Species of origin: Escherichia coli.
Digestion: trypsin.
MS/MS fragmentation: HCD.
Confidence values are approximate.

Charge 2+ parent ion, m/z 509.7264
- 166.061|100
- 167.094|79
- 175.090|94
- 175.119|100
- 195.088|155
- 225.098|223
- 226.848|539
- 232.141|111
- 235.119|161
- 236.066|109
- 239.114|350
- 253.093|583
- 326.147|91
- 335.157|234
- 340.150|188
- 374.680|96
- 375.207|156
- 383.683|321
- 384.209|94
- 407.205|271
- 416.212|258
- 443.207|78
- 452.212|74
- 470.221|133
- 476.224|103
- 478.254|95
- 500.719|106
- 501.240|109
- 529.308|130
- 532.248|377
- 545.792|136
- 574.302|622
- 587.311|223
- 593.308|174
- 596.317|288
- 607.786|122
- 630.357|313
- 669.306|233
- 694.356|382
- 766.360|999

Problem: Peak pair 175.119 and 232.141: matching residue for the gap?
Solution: The distance between the peaks is 57.022, which fits the residue mass of glycine (G), 57.021.

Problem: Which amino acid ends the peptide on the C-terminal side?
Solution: R, arginine.

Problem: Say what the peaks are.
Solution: y1 = 175.119, y2 = 232.141, y6 = 532.248, y7 = 669.306, y7^2+ = 335.157, y8 = 766.360, y8^2+ = 383.683, y9^2+ = 452.212, b2 = 253.093, y8-H2O^2+ = 374.680, y9-H2O^2+ = 443.207, a2 = 225.098, p-H2O^2+ = 500.719, internal HG-CO = 167.094, internal HG = 195.088, internal HP = 235.119

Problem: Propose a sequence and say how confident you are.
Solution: DHPHGGGEGR (99%)

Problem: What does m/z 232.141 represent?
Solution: It is y2 at m/z 232.141: the last 2 residues (GR), charge 1+.

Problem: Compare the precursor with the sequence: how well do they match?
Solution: Computed m/z 509.7261, giving +0.6 ppm error.

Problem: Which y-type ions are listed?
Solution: y1, y2, y6, y7, y8 and y9.